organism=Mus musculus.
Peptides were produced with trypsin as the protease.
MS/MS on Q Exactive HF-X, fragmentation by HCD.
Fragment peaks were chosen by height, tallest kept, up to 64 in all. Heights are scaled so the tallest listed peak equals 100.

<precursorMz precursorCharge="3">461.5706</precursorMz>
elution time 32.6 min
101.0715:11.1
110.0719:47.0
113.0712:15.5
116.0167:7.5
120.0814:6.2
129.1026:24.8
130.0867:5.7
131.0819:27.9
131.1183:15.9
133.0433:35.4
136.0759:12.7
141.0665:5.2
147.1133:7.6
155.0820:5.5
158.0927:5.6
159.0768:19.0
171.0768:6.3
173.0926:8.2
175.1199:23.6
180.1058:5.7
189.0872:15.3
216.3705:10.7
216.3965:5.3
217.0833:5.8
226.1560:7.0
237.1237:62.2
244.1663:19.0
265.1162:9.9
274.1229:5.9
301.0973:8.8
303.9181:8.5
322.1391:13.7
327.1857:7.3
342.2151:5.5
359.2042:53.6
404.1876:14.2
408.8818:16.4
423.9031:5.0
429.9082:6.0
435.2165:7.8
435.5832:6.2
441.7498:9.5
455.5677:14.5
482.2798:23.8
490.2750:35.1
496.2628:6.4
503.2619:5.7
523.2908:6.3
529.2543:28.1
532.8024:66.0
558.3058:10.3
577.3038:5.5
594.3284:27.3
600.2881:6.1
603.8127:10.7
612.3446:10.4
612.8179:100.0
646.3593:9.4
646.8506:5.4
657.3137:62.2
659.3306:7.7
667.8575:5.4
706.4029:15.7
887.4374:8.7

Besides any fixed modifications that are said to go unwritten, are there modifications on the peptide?
Yes, modified as follows: carbamidomethylation on C3.

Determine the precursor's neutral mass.
Neutral mass = 3 × (m/z − 1.00728) = 1381.690 Da.

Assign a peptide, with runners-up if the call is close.
GTC[Carbamidomethyl]TTRPIHPSR 99%

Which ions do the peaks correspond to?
{"612.8179": "y10²⁺", "532.8024": "y9²⁺", "359.2042": "y3", "110.0719": "Imm-H", "133.0433": "Imm-C(cam)", "131.0819": "a2", "482.2798": "y8²⁺", "175.1199": "y1", "159.0768": "b2", "408.8818": "y10³⁺", "706.4029": "y6", "455.5677": "precursor-H2O³⁺", "603.8127": "y10-H2O²⁺", "301.0973": "b3-H2O", "887.4374": "b8", "435.2165": "b8-H2O²⁺", "496.2628": "y4", "180.1058": "y3²⁺", "158.0927": "y1-NH3", "141.0665": "b2-H2O"}